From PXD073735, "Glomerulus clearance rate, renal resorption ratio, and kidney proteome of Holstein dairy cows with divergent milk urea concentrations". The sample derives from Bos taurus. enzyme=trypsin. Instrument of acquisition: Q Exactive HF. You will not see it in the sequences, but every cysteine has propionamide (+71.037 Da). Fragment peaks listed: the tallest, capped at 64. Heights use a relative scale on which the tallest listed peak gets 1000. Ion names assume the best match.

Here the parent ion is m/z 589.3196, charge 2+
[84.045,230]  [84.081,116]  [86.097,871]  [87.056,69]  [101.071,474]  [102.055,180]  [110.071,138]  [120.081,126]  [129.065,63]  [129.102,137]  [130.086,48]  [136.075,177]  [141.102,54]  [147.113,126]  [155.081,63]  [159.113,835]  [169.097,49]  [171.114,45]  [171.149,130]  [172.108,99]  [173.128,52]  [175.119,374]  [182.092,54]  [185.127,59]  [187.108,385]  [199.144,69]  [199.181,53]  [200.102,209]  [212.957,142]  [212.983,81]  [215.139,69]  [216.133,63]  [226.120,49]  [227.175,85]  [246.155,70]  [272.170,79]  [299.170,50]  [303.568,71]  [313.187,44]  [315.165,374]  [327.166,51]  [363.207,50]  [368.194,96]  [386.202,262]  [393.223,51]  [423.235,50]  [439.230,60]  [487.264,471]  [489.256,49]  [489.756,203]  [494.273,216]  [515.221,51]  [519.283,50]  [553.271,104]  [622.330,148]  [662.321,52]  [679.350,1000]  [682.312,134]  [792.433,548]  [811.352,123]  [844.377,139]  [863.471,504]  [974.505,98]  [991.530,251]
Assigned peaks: 84.045 imm(Q-NH3), 86.097 imm(L/I), 101.071 imm(Q), 120.081 imm(F), 159.113 a2, 169.097 b2-H2O, 171.114 int LG, 172.108 int QA-CO, 175.119 y1, 185.127 int AL, 187.108 b2, 200.102 int QA, 246.155 y2, 299.170 int VQA, 313.187 int QAL, 315.165 b3, 368.194 b4-H2O, 386.202 b4, 393.223 y3, 423.235 y8-H2O++, 487.264 y9-H2O++, 494.273 y4, 622.330 y5, 662.321 y6-NH3, 679.350 y6, 792.433 y7, 863.471 y8, 974.505 y9-NH3, 991.530 y9
Call: SVQALGQTFAR, 99%
Modified residues: none
Error: -0.4 ppm
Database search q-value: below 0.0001
Protein match: Protein amnionless (AMN, F1MQD9)
Location: 165-175
Taxon: Bos taurus
Precursor neutral mass: 1176.625 Da
Stretches of unproven order: S1-V2
Further peaks fit a co-eluting peptide: VVHSYEELEENYTR, charge 3, m/z 589.94; its peaks: 199.144 b2, 439.230 y3, 553.271 y4, 682.312 y5, 811.352 y6, 844.377 b7